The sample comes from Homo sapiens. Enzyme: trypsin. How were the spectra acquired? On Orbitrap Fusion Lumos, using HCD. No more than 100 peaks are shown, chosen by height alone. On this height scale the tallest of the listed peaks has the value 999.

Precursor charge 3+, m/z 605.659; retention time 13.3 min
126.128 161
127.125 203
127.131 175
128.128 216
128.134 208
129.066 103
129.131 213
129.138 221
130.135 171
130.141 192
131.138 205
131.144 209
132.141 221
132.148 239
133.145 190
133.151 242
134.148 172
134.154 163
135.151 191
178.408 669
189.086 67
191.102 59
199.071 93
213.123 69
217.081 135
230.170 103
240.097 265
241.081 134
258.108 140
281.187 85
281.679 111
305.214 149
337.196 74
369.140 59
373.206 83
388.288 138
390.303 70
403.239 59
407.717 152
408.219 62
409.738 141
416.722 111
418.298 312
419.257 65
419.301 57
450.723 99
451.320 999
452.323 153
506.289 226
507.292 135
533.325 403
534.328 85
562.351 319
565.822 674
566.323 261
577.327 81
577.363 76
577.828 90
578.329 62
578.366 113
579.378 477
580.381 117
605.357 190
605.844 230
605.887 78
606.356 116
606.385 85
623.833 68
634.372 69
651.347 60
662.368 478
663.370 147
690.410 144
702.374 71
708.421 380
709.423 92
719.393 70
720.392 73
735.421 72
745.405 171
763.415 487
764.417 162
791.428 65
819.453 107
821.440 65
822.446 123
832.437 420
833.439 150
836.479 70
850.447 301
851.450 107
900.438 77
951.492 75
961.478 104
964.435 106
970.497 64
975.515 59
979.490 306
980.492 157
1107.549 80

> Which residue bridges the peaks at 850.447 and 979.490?
The step is 129.043; glutamate (E) has residue mass 129.043 and matches it.

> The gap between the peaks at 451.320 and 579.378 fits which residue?
The gap is 128.058, which matches glutamine (Q), residue mass 128.059.

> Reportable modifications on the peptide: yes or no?
Yes, the peptide carries a TMTpro tag on the N-terminus and a TMTpro tag on K10.

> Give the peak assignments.
451.320 y1; 579.378 y2; 708.421 y3; 836.479 y4; 418.298 b1; 533.325 b2; 662.368 b3; 763.415 b4; 850.447 b5; 979.490 b6; 1107.549 b7; 562.351 y2-17; 281.679 y2-17^2; 690.410 y3-18; 819.453 y4-17; 409.738 y4-18^2; 745.405 b4-18; 832.437 b5-18; 961.478 b6-18; 390.303 a1; 634.372 a3; 735.421 a4; 951.492 a6; 189.086 internal TS; 199.071 internal SE-18; 217.081 internal SE; 240.097 internal EQ-18; 258.108 internal EQ; 305.214 intact tag; 126.128 tag reporter; 127.125 tag reporter; 127.131 tag reporter; 128.128 tag reporter; 128.134 tag reporter; 129.131 tag reporter; 129.138 tag reporter; 130.135 tag reporter; 130.141 tag reporter; 131.138 tag reporter; 131.144 tag reporter; 132.141 tag reporter; 132.148 tag reporter; 133.145 tag reporter; 133.151 tag reporter; 134.148 tag reporter; 134.154 tag reporter; 135.151 tag reporter; 419.301 b1 M+1; 452.323 y1 M+1; 534.328 b2 M+1; 580.381 y2 M+1; 663.370 b3 M+1; 709.423 y3 M+1; 764.417 b4 M+1; 833.439 b5-18 M+1; 851.450 b5 M+1; 980.492 b6 M+1

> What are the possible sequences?
[+304.2071]-IDETSEQEQK[+304.2071] (0.99)

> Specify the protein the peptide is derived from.
52 kDa repressor of the inhibitor of the protein kinase (THAP12, O43422), residues 119 to 128.

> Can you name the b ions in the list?
b1, b2, b3, b4, b5, b6 and b7.

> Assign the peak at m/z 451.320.
At m/z 451.320: y1, corresponding to the last residue (K), charge 1+.